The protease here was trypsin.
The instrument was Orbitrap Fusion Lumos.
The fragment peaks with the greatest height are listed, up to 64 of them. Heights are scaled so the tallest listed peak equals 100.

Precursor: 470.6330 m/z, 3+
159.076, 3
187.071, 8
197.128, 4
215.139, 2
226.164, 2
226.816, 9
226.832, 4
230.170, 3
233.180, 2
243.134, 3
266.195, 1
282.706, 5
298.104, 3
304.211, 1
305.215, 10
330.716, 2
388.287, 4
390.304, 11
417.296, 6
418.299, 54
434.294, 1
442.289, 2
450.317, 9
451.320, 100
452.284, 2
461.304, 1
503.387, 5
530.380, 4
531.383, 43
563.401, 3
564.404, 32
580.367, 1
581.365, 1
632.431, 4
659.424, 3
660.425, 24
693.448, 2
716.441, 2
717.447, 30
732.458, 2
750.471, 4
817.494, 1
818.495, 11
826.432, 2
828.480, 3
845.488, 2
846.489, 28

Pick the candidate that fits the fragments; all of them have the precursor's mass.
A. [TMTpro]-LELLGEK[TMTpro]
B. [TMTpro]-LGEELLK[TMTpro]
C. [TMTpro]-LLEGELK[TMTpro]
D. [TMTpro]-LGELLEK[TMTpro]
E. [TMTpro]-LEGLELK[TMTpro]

Option C. b and y ions matched to peaks: 6 for A, 6 for B, 11 for C, 6 for D and 8 for E.

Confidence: 99%
Interpreted peaks:
ion	m/z
int(EG-CO)	159.076
int(EG)	187.071
int(LE-CO)	215.139
y1(2+)	226.164
int(LE)	243.134
y2(2+)	282.706
intact tag	305.215
a1	390.304
b1	418.299
y1-NH3	434.294
y1	451.320
a2	503.387
b2	531.383
y2	564.404
a3	632.431
b3	660.425
y3	693.448
b4	717.447
y4-H2O	732.458
y4	750.471
a5	818.495
b5-H2O	828.480
b5	846.489